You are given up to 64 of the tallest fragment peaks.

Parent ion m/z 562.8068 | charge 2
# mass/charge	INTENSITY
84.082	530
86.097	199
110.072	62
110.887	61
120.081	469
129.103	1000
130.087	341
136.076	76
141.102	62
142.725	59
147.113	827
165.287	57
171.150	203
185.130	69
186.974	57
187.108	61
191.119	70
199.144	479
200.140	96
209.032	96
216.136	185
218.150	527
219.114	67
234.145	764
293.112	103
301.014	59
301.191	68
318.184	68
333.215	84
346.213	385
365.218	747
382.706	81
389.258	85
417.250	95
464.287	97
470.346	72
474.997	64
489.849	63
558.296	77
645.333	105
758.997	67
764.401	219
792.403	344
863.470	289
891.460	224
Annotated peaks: y1 147.11; y2 234.15; y3 333.22; b5 558.30; b6 645.33; b7 792.40; b8 891.46; y1-H2O 129.10; y1-NH3 130.09; y2-H2O 216.14; a8 863.47; K-NH3 immonium 84.08; F immonium 120.08
Proposed sequence: TQRTASFVSK (very high)
Modified residues: none; Molecular formula: C48H81N15O16; Theoretical neutral mass: 1123.5986 Da; Share of listed intensity explained: 53%; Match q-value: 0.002; Source protein: Putative Transposon Tn7 transposition protein TnsB (NITMOv2_0119, A0A0K2GJK8); Residues: 626-635; Species: Nitrospira moscoviensis; Order taken from the database: T1-A5

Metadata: Source species: Nitrospira moscoviensis. The sample: strain: M-1; genome: NZ_CP011801.1; material: cells; medium: NOB mineral salts medium with nitrite; setting: membrane bioreactor, steady state; extract: membrane protein fraction (DDM solubilised). Digested with trypsin. Note that the instrument was Q Exactive.